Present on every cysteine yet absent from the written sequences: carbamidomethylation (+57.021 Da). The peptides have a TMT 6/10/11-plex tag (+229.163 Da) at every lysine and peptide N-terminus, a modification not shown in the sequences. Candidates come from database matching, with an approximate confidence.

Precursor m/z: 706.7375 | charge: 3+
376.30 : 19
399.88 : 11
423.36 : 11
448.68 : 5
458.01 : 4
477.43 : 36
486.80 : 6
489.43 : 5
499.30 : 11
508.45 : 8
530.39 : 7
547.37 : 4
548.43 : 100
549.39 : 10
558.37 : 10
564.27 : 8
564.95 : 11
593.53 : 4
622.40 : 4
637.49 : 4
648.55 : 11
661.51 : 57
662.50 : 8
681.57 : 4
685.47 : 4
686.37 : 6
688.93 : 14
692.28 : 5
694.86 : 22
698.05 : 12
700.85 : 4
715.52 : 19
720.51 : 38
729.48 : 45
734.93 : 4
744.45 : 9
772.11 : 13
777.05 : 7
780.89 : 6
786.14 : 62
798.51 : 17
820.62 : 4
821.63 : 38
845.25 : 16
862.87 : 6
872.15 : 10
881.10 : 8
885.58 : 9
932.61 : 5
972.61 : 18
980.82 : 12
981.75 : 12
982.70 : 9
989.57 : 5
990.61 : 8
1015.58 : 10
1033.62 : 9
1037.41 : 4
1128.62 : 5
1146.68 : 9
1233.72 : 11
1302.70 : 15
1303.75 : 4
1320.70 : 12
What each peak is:
| m/z | ion |
|---|---|
| 376.30 | y1 |
| 477.43 | y2 |
| 548.43 | y3 |
| 661.51 | y4 |
| 798.51 | y5 |
| 399.88 | y5++ |
| 885.58 | y6 |
| 972.61 | y7 |
| 486.80 | y7++ |
| 637.49 | y10++ |
| 780.89 | y12++ |
| 881.10 | y14++ |
| 558.37 | b3 |
| 744.45 | b4 |
| 423.36 | b5++ |
| 932.61 | b6 |
| 1033.62 | b7 |
| 1146.68 | b8 |
| 1233.72 | b9 |
| 1320.70 | b10 |
| 729.48 | b11++ |
| 786.14 | b12++ |
| 821.63 | b13++ |
| 772.11 | y12-H2O++ |
| 1015.58 | b7-H2O |
| 508.45 | b7-H2O++ |
| 1128.62 | b8-H2O |
| 564.95 | b8-H2O++ |
| 1302.70 | b10-H2O |
| 720.51 | b11-H2O++ |
| 777.05 | b12-H2O++ |
| 872.15 | b14++ or y14-H2O++ |
| 700.85 | prec-H2O+++ |
| 549.39 | y3 iso1 |
| 662.50 | y4 iso1 |
| 1303.75 | b10-H2O iso1 |
Peptide candidates:
#1 QSIWTSTISSHLATK | 99%
Modifications: only the fixed ones; Formula: C89[13C]8H158N22[15N]2O28; Matched intensity: 74%; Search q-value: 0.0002; Observed mass: 2117.191 Da; Stretches of unproven order: S2-I3

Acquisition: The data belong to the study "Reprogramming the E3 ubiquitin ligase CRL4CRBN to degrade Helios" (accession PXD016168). The sample analysed here came from Homo sapiens. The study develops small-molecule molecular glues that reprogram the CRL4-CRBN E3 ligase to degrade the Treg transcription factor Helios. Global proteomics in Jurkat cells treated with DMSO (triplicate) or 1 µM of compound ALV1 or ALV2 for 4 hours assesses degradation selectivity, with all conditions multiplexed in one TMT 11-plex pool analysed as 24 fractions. Sample conditions: run type: fraction series; strain: Jurkat; material: cells; health: T-cell acute lymphoblastic leukemia cell line; time: 4 hours; tmt channels: vehicle (DMSO) x3, ALV1 1 µM, ALV2 1 µM; fraction: 9. Enzyme: trypsin. Mass spectrometer Orbitrap Fusion Lumos, fragmentation CID. Expect fragment mass errors of up to 0.5 m/z.